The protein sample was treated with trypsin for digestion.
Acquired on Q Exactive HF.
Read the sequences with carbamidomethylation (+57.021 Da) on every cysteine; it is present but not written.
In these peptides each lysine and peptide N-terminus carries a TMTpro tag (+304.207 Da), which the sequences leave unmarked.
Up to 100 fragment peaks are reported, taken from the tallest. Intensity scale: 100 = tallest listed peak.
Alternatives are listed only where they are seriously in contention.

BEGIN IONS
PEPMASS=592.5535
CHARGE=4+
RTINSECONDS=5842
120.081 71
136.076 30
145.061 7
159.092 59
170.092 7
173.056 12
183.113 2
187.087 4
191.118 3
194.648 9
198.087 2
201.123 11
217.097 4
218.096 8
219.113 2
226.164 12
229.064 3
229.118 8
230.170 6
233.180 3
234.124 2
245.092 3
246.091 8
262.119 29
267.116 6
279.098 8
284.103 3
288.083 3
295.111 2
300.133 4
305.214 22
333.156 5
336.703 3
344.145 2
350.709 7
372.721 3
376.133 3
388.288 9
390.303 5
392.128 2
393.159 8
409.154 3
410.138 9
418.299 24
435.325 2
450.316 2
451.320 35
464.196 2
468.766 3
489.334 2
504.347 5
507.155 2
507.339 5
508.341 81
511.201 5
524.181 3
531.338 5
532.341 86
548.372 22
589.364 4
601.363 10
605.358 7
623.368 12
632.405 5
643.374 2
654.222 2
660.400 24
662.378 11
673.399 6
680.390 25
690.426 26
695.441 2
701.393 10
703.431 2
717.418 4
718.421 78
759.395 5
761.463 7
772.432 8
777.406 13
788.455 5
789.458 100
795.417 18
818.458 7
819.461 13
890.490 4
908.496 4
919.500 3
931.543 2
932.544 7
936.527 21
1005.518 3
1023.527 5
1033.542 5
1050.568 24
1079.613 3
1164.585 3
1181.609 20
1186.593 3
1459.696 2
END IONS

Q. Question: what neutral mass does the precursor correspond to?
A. Mass (neutral) 2366.185 Da, computed as (m/z − 1.00728) × 4.

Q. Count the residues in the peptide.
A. It contains 15 residues.

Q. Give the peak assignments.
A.
y1 +K: 451.320
y1++: 226.164
y2 +G: 508.341
y3 +D: 623.368
y4 +G: 680.390
y5 +D: 795.417
y6 +L: 908.496
y7 +D: 1023.527
y8 +Y: 1186.593
b1 +L: 418.299
b2 +N: 532.341
b3 +W: 718.421
b4 +A: 789.458
b5 +F: 936.527
b6 +N: 1050.568
b7 +M: 1181.609
b9 +YD: 1459.696
y3-H2O: 605.358
y4-H2O: 662.378
y5-H2O: 777.406
y6-H2O: 890.490
y7-H2O: 1005.518
b3-NH3: 701.393
b4-NH3: 772.432
b5-NH3: 919.500
b6-NH3: 1033.542
b7-NH3: 1164.585
a1: 390.303
a2: 504.347
a3: 690.426
a4: 761.463
int. DG-CO: 145.061
int. DG: 173.056
int. AF-CO: 191.118
int. DL-CO: 201.123
int. NM-CO: 218.096
int. AF: 219.113
int. DL: 229.118
int. FN-CO: 234.124
int. NM: 246.091
int. FN: 262.119
int. MY-CO: 267.116
int. YD: 279.098
int. DGD: 288.083
int. MY: 295.111
int. AFN: 333.156
int. DLD: 344.145
int. FNM: 393.159
int. NMY: 409.154
int. MYD: 410.138
int. AFNM: 464.196
int. NMYD: 524.181
F immonium: 120.081
Y immonium: 136.076
W immonium: 159.092
intact tag: 305.214

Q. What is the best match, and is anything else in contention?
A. LNWAFNMYDLDGDGK [0.99]
Apparently also in the isolation window: EVGLDLFFPK (3+, m/z 591.69): y2 548.372, y3 695.441, b4 703.431, b5 818.458, b6 931.543